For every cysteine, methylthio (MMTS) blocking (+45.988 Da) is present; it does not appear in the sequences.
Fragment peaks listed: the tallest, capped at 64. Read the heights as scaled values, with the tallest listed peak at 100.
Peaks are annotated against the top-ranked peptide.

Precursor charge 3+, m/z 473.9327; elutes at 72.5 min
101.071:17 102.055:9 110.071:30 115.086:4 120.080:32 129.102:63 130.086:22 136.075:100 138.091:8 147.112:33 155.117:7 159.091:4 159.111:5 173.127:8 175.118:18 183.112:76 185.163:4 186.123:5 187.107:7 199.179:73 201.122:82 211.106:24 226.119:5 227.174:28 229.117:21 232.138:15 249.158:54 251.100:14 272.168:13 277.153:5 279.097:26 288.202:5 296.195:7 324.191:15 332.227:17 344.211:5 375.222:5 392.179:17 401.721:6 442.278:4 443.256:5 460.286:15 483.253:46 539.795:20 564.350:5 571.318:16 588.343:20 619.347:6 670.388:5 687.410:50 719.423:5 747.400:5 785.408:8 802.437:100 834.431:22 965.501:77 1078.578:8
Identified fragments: 101.07 [imm. Q] | 102.06 [a1] | 129.10 [y1-18] | 130.09 [y1-17] | 136.08 [imm. Y] | 147.11 [y1] | 186.12 [GK internal] | 199.18 [IL-28 internal] | 201.12 [a2] | 211.11 [b2-18] | 227.17 [IL internal] | 229.12 [b2] | 249.16 [LY-28 internal] | 251.10 [YD-28 internal] | 277.15 [LY internal] | 279.10 [YD internal] | 324.19 [b3-18] | 332.23 [y3] | 344.21 [y6(2+)] | 392.18 [LYD internal] | 401.72 [y7(2+)] | 442.28 [y4-18] | 443.26 [y4-17] | 460.29 [y4] | 483.25 [y8(2+)] | 539.80 [y9(2+)] | 571.32 [y5-17] | 588.34 [y5] | 670.39 [y6-17] | 687.41 [y6] | 785.41 [y7-17] | 802.44 [y7] | 965.50 [y8] | 1078.58 [y9]
Hits:
#1 EVILYDVQQGKK, secure
Modifications: none | Molecular formula: C64H106N16O20 | Explained intensity: 77% | Bond coverage: 9 of 11 | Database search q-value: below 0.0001 | Protein match: Coatomer subunit alpha (COP1, P53622) | Organism: Saccharomyces cerevisiae

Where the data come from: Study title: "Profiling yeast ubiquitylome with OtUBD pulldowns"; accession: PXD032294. Organism of origin: Saccharomyces cerevisiae. The sample: material: whole cell lysate, affinity pulldown eluate; medium: YPD; time: mid-exponential phase. The peptides result from digestion with trypsin. These spectra were measured on Q Exactive.